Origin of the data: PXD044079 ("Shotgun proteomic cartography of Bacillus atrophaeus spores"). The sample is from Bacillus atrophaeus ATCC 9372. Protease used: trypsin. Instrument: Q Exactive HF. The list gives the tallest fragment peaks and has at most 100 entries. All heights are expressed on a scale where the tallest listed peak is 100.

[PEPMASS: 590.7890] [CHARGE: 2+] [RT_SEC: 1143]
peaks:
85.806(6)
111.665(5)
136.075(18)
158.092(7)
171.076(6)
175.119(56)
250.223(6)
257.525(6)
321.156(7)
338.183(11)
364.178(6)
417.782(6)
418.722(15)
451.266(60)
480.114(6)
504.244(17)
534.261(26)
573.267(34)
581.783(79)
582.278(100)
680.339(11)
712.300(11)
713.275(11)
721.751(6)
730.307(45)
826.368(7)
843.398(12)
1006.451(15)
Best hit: QSERNDIYR (0.99)
PTMs: none
Molecular formula: C48H77N17O18
Cleavages seen: 5 of 8
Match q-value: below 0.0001
Stretches of unproven order: Q1-E3, N5-D6
Assigned peaks:
- 582.278: precursor-NH3++
- 581.783: precursor-H2O++
- 451.266: y3
- 175.119: y1
- 730.307: b6
- 136.075: Y immonium
- 418.722: y6++
- 1006.451: b8
- 843.398: b7
- 712.300: b6-H2O
- 338.183: y2
- 680.339: y5
- 158.092: y1-NH3
- 321.156: y2-NH3
- 826.368: b7-NH3